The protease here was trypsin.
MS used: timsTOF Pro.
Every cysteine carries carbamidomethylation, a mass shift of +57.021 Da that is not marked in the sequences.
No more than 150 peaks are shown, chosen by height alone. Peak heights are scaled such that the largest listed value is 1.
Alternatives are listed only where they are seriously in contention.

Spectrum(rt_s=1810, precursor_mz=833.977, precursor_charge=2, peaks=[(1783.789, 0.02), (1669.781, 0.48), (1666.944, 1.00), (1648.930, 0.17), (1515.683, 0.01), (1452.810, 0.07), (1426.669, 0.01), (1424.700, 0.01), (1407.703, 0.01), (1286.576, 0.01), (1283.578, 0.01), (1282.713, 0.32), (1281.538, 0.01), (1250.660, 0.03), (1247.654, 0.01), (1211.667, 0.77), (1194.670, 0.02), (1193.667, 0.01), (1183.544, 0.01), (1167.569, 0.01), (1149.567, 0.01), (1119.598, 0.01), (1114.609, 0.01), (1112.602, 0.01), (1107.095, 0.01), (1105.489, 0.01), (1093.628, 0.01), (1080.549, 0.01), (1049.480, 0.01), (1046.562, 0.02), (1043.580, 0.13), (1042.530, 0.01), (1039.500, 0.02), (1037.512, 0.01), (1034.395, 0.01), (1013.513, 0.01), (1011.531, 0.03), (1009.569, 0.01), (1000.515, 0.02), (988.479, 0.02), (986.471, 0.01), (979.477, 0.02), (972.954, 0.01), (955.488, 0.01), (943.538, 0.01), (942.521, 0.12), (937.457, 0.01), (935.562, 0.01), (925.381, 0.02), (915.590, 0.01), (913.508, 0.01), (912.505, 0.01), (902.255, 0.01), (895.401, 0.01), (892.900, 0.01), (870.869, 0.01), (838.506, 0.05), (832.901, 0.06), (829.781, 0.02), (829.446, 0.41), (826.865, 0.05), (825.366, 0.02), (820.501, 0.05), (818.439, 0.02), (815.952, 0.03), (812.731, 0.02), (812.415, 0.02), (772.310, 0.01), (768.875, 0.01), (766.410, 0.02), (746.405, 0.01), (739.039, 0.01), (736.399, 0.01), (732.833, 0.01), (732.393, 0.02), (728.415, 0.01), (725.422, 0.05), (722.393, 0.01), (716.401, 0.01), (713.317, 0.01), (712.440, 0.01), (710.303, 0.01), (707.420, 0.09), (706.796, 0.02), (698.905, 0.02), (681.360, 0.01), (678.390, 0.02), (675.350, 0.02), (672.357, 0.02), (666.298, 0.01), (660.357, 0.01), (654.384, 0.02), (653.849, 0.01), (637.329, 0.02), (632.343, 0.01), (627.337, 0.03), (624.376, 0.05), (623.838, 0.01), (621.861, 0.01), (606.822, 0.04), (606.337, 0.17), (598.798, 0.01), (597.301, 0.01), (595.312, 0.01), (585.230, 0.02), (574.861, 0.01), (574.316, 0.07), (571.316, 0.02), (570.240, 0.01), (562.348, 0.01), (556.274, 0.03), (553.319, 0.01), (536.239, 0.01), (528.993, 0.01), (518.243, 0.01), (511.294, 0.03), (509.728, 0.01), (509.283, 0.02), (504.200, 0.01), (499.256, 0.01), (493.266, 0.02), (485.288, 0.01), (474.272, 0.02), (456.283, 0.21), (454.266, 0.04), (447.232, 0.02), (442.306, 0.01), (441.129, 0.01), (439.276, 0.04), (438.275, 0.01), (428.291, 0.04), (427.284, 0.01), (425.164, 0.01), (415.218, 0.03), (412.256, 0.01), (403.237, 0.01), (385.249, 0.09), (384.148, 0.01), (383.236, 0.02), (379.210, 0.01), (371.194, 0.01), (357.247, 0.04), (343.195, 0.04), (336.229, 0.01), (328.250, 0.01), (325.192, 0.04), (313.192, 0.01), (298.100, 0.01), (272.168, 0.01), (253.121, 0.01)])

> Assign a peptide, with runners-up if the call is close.
* TLGLAPATLPSAPVSGSK | 99%

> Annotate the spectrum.
574.316 y_6; 732.393 y_8; 829.446 y_9; 415.218 y_9^2+; 942.521 y_10; 1043.580 y_11; 1114.609 y_12; 1211.667 y_13; 606.337 y_13^2+; 1282.713 y_14; 1452.810 y_16; 385.249 b_4; 456.283 b_5; 624.376 b_7; 725.422 b_8; 838.506 b_9; 935.562 b_10; 1093.628 b_12; 627.337 y_7-18; 812.415 y_9-17; 1193.667 y_13-18; 438.275 b_5-18; 707.420 b_8-18; 820.501 b_9-18; 428.291 a_5; 1666.944 prec; 1194.670 y_13-18 isotope